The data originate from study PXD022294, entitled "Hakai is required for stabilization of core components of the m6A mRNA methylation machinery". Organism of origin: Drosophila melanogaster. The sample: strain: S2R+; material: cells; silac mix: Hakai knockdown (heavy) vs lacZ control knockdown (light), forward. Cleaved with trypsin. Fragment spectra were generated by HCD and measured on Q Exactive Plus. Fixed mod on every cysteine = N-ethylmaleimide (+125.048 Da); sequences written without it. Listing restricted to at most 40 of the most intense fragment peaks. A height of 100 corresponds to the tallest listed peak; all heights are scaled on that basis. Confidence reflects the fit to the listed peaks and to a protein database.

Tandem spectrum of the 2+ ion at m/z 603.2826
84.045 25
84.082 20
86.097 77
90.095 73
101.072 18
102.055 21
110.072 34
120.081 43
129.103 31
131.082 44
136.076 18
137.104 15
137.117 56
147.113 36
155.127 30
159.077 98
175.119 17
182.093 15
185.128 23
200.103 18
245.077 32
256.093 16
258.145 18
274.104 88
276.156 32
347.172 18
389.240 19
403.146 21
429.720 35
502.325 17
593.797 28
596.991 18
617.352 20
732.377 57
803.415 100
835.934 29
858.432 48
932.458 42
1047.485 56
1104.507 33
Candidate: TGDEADDLLEK (confidence 99%)
PTMs: none
Monoisotopic mass: 1204.5459 Da
Intensity explained: 63%
Backbone bonds with an ion: 10 of 10
Species: Drosophila melanogaster
Neutral mass: 1204.551 Da
Order not fixed by the main ion series: none
Peaks accounted for: 147.113 y1+ | 276.156 y2+ | 389.240 y3+ | 502.325 y4+ | 617.352 y5+ | 732.377 y6+ | 803.415 y7+ | 932.458 y8+ | 1047.485 y9+ | 1104.507 y10+ | 159.077 b2+ | 274.104 b3+ | 403.146 b4+ | 129.103 y1-H2O+ | 258.145 y2-H2O+ | 256.093 b3-H2O+ | 131.082 a2+ | 245.077 internal-DE | 84.045 E-H2O immonium | 84.082 K-NH3 immonium | 86.097 L/I immonium | 102.055 E immonium